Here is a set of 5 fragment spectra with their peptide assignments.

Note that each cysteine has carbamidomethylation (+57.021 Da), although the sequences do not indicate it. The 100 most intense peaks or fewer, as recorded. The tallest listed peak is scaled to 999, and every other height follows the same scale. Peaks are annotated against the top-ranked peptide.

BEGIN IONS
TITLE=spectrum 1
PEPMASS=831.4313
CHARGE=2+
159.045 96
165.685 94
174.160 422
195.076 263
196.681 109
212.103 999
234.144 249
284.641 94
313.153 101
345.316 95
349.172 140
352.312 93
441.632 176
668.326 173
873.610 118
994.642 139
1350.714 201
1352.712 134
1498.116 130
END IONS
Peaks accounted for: b2-NH3 195.076; b2 212.103; y2 234.144; b3 313.153; y3 349.172
Best match: NPTPGAYTWILVDSK
Confidence: 90%
Intensity explained: 46%
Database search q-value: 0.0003
From protein: Candidate secreted effector protein (y62h9a.3, Q9XWT5)
Protein positions: 139-153

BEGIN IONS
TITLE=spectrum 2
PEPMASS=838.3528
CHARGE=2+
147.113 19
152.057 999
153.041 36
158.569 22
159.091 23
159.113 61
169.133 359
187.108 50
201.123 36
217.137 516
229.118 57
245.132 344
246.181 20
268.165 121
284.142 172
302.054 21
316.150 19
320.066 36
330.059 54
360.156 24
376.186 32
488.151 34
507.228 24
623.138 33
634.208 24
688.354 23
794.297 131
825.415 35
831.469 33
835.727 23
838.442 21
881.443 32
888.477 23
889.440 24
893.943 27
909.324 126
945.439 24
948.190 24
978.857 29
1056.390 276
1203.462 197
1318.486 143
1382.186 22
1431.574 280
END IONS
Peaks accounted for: y1 147.113; internal-LD-CO 201.123; a2 217.137; internal-LD 229.118; b2 245.132; internal-MLD 360.156; internal-LDF 376.186; internal-MLDF 507.228; y6 794.297; y7 909.324; y8 1056.390; y9 1203.462; y10 1318.486; y11 1431.574
Best match: LMLDFFDNCDEEK
Confidence: 99%
Intensity explained: 48%
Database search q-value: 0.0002
From protein: Pumilio domain-containing protein 12 (puf-12, Q09622)
Protein positions: 442-454

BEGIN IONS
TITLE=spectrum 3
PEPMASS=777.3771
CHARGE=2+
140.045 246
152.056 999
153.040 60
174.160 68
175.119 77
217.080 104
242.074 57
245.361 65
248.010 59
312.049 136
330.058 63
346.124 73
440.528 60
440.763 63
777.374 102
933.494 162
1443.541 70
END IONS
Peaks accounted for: y1 175.119; b2 217.080; b3 346.124; parent++ 777.374; y8 933.494
Best match: SEEAGFTSTVEQLR
Confidence: 90%
Intensity explained: 21%
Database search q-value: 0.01
From protein: BEACH domain-containing protein (lyst-1, G5EFC7)
Protein positions: 1023-1036

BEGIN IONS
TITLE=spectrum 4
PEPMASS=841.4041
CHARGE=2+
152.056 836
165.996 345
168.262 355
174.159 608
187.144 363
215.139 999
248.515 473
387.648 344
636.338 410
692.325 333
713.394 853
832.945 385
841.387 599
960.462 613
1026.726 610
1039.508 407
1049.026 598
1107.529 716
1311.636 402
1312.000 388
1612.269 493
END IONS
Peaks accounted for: a2 215.139; y6 713.394; y8 960.462; y9 1107.529; y11 1311.636
Best match: EIQGFFSCPVDNLR
Confidence: 90%
Intensity explained: 32%
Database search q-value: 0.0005
From protein: Ribose-phosphate pyrophosphokinase N-terminal domain-containing protein (CELE_W04G3.5, Q23166)
Protein positions: 139-152

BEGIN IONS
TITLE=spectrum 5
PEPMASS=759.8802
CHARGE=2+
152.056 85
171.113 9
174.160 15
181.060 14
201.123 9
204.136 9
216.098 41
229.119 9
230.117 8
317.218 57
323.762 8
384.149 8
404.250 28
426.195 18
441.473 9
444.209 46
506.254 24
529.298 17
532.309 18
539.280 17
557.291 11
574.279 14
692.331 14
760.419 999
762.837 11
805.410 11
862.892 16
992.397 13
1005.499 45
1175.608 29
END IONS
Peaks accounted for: b2 216.098; b4-NH3 384.149; y5 506.254; y6 692.331; y7 805.410; y9 1005.499; y11 1175.608
Best match: SQQGIAELWANSSK
Confidence: 90%
Intensity explained: 11%
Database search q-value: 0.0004
From protein: MI domain-containing protein (CELE_Y52B11A.10, Q9U255)
Protein positions: 350-363

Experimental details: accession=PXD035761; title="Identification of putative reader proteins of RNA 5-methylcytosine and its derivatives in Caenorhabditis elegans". Sample species: Caenorhabditis elegans. Protein cleavage by trypsin. The spectra were recorded on Q Exactive. Multiply charged fragments may be listed at their singly charged m/z, since the data were charge-deconvoluted.